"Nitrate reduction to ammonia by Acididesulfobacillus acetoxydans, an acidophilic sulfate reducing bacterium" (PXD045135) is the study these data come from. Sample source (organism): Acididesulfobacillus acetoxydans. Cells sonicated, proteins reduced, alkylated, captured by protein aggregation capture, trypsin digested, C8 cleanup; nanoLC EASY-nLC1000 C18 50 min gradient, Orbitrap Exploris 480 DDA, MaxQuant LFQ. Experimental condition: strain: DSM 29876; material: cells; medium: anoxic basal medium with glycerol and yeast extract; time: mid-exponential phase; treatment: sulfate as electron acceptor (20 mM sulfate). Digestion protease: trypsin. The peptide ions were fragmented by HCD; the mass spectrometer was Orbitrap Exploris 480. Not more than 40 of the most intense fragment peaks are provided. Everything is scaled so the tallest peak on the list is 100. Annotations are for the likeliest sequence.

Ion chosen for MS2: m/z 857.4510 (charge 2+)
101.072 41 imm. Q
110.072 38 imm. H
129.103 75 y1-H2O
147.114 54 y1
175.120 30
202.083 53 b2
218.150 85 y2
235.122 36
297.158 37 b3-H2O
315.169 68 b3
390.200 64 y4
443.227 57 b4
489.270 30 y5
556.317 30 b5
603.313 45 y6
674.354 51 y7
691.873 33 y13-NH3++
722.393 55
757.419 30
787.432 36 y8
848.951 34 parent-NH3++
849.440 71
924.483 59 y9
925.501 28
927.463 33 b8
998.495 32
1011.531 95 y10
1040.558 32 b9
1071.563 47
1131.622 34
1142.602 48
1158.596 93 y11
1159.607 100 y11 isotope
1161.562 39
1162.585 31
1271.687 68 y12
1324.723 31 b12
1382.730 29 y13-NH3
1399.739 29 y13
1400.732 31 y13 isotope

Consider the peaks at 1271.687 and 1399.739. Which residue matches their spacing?
Between the peaks lies a gap of 128.052, matching glutamine (Q), for which the residue mass is 128.059.

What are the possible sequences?
NSLQLFSHLANVGDAK (almost certain)

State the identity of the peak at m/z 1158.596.
The identity of the m/z 1158.596 peak is y11: the last 11 residues (FSHLANVGDAK), charge 1+.